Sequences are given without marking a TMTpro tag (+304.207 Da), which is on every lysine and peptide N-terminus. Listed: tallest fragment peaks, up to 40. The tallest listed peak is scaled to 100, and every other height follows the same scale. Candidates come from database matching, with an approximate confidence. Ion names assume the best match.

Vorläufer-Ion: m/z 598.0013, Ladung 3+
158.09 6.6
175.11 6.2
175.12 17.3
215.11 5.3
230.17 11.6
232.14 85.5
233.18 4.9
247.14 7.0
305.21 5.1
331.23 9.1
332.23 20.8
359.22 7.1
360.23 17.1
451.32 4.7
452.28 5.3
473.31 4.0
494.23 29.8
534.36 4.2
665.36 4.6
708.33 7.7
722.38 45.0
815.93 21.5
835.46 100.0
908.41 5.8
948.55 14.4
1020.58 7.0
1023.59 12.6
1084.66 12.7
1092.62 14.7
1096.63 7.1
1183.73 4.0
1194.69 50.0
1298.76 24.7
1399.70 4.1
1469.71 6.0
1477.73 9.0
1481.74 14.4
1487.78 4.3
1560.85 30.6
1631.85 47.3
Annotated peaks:
mz,ion
175.12,y1+ +R
232.14,y2+ +G
494.23,y4+ +FD
708.33,y6+ +VD
908.41,y8+ +AE
452.28,b1+ +F
1084.66,b4+ +KAE
1183.73,b5+ +V
1298.76,b6+ +D
1560.85,b8+ +FD
158.09,y1-NH3+
215.11,y2-NH3+
305.21,tag ion
Suggested sequence: FKAEVDFDGR
Est. probability: 0.99
Theoretical neutral mass: 1790.9812 Da
Mass error: +0.5 ppm
Intensity explained: 34%
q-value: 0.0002
Protein match: Proton-coupled zinc antiporter SLC30A9, mitochondrial (Slc30a9, Q5IRJ6)
Location: 489-498
Measured neutral mass: 1790.982 Da

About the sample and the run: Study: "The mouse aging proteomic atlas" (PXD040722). Organism(s): Mus musculus. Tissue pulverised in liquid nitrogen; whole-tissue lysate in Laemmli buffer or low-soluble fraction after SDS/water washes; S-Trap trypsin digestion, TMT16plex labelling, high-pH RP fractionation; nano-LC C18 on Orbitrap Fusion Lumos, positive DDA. Sample details: strain: C57BL/6J; genotype: wild type; mixed in run: ages 6, 15, 24 and 30 months. Protein cleavage by trypsin. Mass spectrometer used: Orbitrap Fusion Lumos.